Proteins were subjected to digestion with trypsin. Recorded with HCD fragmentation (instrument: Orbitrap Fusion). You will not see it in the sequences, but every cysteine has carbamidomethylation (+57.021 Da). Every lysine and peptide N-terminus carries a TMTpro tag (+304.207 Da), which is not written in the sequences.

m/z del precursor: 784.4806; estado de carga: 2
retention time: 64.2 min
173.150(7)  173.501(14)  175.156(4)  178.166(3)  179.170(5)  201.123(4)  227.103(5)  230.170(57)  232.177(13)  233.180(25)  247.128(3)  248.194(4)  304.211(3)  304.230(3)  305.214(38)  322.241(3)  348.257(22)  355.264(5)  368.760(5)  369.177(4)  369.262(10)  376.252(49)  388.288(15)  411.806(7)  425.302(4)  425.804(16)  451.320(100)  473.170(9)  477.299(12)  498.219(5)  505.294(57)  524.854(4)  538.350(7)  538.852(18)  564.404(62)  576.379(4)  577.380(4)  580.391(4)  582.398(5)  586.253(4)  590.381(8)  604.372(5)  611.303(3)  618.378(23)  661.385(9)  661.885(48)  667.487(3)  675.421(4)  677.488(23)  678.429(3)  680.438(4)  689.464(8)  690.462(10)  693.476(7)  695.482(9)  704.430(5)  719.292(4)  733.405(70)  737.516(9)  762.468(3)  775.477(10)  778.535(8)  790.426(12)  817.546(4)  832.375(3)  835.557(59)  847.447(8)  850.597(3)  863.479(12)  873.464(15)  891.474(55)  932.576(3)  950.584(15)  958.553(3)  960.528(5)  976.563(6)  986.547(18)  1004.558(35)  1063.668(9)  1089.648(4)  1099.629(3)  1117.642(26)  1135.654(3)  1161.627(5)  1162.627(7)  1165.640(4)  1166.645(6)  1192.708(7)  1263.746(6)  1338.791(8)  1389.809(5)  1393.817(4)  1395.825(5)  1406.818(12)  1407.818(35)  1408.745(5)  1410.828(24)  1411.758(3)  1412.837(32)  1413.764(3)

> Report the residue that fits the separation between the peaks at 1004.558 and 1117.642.
The gap equals 113.084 and corresponds to leucine or isoleucine (L/I), which has a residue mass of 113.084.

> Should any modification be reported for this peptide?
No.

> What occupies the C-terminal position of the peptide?
Residue: lysine (K).

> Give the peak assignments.
451.320 (y1 +K), 564.404 (y2 +L), 677.488 (y3 +I), 778.535 (y4 +T), 835.557 (y5 +G), 950.584 (y6 +D), 1063.668 (y7 +L), 1192.708 (y8 +E), 376.252 (b1 +A), 505.294 (b2 +E), 618.378 (b3 +L), 733.405 (b4 +D), 790.426 (b5 +G), 891.474 (b6 +T), 1004.558 (b7 +I), 1117.642 (b8 +L), 817.546 (y5-H2O), 932.576 (y6-H2O), 873.464 (b6-H2O), 986.547 (b7-H2O), 1099.629 (b8-H2O), 348.257 (a1), 477.299 (a2), 590.381 (a3), 863.479 (a6), 976.563 (a7), 1089.648 (a8), 775.477 (precursor-H2O++), 305.214 (tag ion)

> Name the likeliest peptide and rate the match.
{"AELDGTILK": "99%"}

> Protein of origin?
Paraspeckle component 1 (Pspc1, Q4KLH4), residues 134 to 142.